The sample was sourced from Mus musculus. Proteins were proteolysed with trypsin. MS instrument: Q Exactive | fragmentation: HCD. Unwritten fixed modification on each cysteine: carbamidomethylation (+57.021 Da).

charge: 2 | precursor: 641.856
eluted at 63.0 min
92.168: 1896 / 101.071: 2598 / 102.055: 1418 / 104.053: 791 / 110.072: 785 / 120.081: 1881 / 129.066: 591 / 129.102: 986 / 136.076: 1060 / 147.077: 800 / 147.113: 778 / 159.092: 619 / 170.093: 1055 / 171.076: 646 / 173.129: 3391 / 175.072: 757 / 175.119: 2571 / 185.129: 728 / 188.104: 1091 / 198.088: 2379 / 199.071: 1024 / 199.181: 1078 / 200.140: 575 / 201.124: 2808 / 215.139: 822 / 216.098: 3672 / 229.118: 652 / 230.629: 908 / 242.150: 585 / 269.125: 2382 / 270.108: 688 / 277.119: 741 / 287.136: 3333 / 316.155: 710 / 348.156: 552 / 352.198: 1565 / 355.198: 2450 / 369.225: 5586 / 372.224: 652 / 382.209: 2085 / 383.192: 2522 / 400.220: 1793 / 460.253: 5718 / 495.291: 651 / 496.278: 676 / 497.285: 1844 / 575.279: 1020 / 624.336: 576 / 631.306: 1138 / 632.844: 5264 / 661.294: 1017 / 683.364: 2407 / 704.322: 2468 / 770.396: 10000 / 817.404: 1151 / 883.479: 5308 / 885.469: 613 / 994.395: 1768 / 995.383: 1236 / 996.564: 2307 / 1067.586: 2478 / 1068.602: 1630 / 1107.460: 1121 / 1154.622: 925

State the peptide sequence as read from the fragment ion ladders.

The precursor at m/z 641.856, charge 2+, has a neutral mass of 1281.697 Da.

y series, read from the C-terminus, beginning at water plus a proton (19.018):
y1 175.119: +156.101 = R
y3 369.225: +194.106 = a mass that would fit P + P
y4 497.285: +128.060 = Q
y5 683.364: +186.079 = W
y6 770.396: +87.032 = S
y7 883.479: +113.083 = L/I
y8 996.564: +113.085 = L/I
What is left from the last y ion to MH+: 286.14 = unidentified residues

b series, reading in from the N-terminus, initial value a proton (1.007):
b2 216.098: +215.091 = maybe N + T, or Q + S; order not shown
b3 287.136: +71.038 = A
b4 400.220: +113.084 = L/I

Putting the steps together: [215.091 Da]ALLSWQ[194.106 Da]R. This is not a full sequence. L = Leu or Ile.

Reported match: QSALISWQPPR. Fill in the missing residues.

- QS: calculated 215.091, observed 215.091
- PP: calculated 194.106, observed 194.106
Calculated mass 1281.683 Da; observed 1281.697 Da.

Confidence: high
Annotated peaks:
ion	m/z
y6	770.396
y3	369.225
y7	883.479
p-H2O(2+)	632.844
b2	216.098
int(IS-CO)	173.129
b3	287.136
int(IS)	201.124
a1	101.071
y1	175.119
b4-NH3	383.192
y5	683.364
b3-H2O	269.125
b2-H2O	198.088
y8	996.564
b4-H2O	382.209
y4	497.285
b4	400.220
y3-NH3	352.198
a2	188.104
b2-NH3	199.071
int(AL)	185.129
b3-NH3	270.108
b5-NH3	496.278
a4	372.224
b5-H2O	495.291
immonium W	159.092